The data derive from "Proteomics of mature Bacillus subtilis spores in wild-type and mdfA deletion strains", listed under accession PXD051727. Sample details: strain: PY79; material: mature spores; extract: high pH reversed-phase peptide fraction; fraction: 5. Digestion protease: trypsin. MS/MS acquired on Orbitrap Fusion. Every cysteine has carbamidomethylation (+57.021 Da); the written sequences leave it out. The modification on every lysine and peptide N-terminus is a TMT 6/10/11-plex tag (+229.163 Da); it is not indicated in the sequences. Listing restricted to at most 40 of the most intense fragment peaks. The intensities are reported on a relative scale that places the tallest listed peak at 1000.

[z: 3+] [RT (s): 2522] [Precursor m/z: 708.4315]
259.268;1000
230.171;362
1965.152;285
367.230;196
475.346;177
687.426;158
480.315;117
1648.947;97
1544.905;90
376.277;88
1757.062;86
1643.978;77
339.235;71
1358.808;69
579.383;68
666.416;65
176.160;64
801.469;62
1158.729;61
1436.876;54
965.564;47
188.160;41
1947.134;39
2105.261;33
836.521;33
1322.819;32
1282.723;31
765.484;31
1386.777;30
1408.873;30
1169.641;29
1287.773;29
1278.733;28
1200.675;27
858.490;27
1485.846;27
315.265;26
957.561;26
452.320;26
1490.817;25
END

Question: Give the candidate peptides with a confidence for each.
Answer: HLVSVAEKNPDVK
Confidence: 0.99
Close rivals: none

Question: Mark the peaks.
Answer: 376.277: y1, 475.346: y2, 687.426: y4, 801.469: y5, 1158.729: y6, 1287.773: y7, 1358.808: y8, 1544.905: y10, 1643.978: y11, 1757.062: y12, 367.230: b1, 480.315: b2, 579.383: b3, 666.416: b4, 765.484: b5, 836.521: b6, 965.564: b7, 1322.819: b8, 1436.876: b9, 1648.947: b11, 339.235: a1, 452.320: a2, 1408.873: a9, 230.171: intact tag

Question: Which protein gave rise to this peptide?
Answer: Probable spore germination lipoprotein YlaJ (ylaJ, O07634), residues 62 to 74.

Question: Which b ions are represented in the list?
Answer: b1, b2, b3, b4, b5, b6, b7, b8, b9 and b11.

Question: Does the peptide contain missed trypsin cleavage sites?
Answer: missed=1; after K8.

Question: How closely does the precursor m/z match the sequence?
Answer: From the calculated m/z, 708.4312, an error of +0.4 ppm follows.